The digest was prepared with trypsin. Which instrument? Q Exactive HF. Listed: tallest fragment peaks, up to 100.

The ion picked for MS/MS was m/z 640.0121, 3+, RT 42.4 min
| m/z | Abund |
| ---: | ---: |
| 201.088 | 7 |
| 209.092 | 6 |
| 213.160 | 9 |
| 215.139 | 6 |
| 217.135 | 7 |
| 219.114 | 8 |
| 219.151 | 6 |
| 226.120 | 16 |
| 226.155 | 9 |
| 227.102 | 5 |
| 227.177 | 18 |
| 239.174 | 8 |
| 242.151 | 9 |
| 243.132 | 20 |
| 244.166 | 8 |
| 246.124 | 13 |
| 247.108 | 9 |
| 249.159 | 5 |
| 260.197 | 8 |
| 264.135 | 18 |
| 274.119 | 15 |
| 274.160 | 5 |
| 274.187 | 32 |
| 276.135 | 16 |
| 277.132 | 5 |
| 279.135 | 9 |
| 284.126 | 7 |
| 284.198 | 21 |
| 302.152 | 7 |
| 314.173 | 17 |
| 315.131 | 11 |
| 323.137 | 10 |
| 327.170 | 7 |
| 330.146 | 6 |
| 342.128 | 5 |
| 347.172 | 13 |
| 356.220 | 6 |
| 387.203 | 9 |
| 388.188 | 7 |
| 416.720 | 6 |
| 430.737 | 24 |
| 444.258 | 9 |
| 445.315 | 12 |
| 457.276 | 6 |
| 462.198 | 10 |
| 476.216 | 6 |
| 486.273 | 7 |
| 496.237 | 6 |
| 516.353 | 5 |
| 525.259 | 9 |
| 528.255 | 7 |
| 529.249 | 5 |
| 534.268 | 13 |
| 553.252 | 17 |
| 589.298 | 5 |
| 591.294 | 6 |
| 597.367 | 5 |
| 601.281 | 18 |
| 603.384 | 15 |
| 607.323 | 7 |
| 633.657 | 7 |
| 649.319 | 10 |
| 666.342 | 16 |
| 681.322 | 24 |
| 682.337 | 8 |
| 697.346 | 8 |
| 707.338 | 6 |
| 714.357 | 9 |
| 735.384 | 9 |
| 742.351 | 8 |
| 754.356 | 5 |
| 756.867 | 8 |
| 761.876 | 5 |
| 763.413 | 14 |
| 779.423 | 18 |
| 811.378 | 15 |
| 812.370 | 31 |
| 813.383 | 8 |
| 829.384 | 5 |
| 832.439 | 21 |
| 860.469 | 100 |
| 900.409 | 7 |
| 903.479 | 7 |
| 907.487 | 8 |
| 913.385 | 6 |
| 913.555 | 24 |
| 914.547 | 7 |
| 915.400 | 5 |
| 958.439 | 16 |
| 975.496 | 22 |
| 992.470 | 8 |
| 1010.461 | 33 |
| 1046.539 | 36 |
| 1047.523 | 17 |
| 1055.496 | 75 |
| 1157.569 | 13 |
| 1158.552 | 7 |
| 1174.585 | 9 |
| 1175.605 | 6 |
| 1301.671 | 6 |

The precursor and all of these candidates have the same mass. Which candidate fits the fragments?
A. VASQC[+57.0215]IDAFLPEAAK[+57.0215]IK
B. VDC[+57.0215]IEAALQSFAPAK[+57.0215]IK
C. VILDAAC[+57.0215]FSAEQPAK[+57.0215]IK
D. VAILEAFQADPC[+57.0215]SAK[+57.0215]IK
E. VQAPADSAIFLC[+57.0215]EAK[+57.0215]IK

D fits best. Matching b and y ions: 4 for A, 3 for B, 4 for C, 12 for D and 3 for E.

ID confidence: high
Identified fragments: [(260.197, "y2"), (445.315, "y3"), (516.353, "y4"), (603.384, "y5"), (763.413, "y6"), (860.469, "y7"), (430.737, "y7(2+)"), (975.496, "y8"), (1046.539, "y9"), (1174.585, "y10"), (284.198, "b3"), (597.367, "b6"), (1157.569, "y10-NH3"), (284.126, "internal-ADP"), (314.173, "internal-LEA"), (315.131, "internal-QAD"), (347.172, "internal-AFQ"), (356.220, "internal-ILE"), (457.276, "internal-SAK[+57.0215]I"), (462.198, "internal-FQAD"), (476.216, "internal-EAFQ"), (601.281, "internal-PC[+57.0215]SAK[+57.0215]")]